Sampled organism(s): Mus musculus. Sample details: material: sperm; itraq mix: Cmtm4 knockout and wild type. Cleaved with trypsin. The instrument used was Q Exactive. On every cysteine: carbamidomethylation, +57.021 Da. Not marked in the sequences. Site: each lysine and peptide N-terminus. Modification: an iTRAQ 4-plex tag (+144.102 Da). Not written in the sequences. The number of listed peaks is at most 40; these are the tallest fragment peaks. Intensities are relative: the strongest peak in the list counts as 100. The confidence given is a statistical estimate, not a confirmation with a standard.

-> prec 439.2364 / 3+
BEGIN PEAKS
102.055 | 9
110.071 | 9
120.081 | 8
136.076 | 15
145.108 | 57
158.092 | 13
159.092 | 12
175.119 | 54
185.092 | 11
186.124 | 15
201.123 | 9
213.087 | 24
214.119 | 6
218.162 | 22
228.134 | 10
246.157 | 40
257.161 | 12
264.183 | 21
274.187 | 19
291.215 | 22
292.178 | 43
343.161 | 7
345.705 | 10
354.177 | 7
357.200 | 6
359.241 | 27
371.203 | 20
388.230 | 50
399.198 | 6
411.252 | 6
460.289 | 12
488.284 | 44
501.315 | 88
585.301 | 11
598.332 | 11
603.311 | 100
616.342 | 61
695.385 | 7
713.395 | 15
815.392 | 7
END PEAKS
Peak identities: 102.055: immonium E, 145.108: cleaved tag, 158.092: y1-NH3+, 175.119: y1+, 185.092: int DP-CO, 186.124: int NV-CO, 213.087: int DP, 214.119: int NV, 218.162: a1+, 228.134: int LN, 246.157: b1+, 257.161: y2-NH3+, 274.187: y2+, 343.161: int DLN, 357.200: y6++, 359.241: b2+, 371.203: y3-NH3+, 388.230: y3+, 460.289: a3+, 488.284: b3+, 501.315: y4+, 585.301: b4-H2O+, 598.332: y5-H2O+, 603.311: b4+, 616.342: y5+, 695.385: y6-H2O+, 713.395: y6+, 815.392: b6+
ID: TLEDPDLNVR
Match confidence: 99%
Modifications: only the fixed ones | Formula: C53[13C]3H94N15[15N]O20 | Monoisotopic mass: 1314.6901 Da | Mass error: -2.1 ppm | Matched intensity: 82% | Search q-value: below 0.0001 | Protein: Cullin-associated NEDD8-dissociated protein 1 (Cand1, Q6ZQ38) | Organism: Mus musculus | Neutral mass: 1314.687 Da | Residues the ladder does not order: none